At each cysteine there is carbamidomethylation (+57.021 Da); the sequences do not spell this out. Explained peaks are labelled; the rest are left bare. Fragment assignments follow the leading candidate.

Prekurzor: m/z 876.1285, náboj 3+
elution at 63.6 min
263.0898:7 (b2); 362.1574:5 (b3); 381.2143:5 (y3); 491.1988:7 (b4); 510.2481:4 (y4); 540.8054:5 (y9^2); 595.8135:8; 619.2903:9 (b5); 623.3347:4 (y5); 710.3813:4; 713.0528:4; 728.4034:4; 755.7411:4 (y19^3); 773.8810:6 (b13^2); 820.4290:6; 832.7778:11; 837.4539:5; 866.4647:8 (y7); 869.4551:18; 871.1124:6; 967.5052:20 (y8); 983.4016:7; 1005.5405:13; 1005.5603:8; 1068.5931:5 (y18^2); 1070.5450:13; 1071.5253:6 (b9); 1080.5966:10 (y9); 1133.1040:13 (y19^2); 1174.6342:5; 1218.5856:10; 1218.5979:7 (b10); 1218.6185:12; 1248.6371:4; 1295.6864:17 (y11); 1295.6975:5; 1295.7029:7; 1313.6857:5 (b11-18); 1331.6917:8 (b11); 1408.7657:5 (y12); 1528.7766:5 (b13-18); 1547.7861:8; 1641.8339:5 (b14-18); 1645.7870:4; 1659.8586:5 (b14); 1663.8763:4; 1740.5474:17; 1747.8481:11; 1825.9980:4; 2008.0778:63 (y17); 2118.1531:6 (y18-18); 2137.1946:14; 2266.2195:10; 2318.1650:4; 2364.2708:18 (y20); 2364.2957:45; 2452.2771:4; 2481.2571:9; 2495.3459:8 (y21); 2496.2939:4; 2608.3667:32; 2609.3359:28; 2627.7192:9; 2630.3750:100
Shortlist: {"MMVEKPLQNFINTLTDKIEAYK": 0.99}
Monoisotopic mass: 2625.3546 Da
Mass error: +3.4 ppm
Bonds covered: 14 of 21
Source protein: SRPBCC family protein (D1631_08195, A0A3M7TEG5)
Precursor neutral mass: 2625.364 Da
Order taken from the database: P6-N9, N12-T13, D16-K17, A20-K22

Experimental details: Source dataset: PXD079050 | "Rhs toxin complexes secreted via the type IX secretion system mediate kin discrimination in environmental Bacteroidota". Sample source (organism): Chryseobacterium nematophagum. Proteins were subjected to digestion with trypsin. Run on timsTOF HT.